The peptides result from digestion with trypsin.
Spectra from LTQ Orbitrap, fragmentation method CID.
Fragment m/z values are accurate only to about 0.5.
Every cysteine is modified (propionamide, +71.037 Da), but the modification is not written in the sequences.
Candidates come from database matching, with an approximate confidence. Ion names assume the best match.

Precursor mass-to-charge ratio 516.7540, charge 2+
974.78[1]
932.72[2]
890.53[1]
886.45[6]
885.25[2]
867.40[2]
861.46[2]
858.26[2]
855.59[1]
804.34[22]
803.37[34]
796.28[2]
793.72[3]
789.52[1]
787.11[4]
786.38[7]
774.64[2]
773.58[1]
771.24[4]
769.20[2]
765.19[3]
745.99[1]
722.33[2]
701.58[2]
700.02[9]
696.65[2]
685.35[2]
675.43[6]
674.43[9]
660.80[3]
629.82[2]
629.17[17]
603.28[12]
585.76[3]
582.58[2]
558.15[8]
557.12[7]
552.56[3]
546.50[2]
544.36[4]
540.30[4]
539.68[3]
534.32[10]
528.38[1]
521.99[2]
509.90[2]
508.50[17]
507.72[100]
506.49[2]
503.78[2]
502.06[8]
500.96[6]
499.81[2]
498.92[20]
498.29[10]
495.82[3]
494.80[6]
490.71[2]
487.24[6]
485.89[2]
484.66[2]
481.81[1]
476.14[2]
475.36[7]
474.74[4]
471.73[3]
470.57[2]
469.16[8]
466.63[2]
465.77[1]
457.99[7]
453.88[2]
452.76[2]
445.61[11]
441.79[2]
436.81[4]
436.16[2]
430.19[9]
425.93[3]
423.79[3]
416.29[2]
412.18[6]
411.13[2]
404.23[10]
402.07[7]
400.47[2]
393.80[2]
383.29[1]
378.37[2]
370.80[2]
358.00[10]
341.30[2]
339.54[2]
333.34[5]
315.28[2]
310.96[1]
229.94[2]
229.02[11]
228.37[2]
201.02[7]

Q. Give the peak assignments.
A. y3 (333.34), y4 (404.23), y5 (475.36), y7 (603.28), y8 (674.43), y10^2 (445.61), b5 (430.19), b6 (487.24), b7 (558.15), b8 (629.17), b5-H2O (412.18), b6-H2O (469.16), b7-H2O (540.30), prec-H2O^2 (507.72)

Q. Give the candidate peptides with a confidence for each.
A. AATDAGAAAASR
Certainty: 99%

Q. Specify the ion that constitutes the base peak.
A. The annotation at m/z 507.72 is prec-H2O^2, which stands for the whole peptide after loss of water.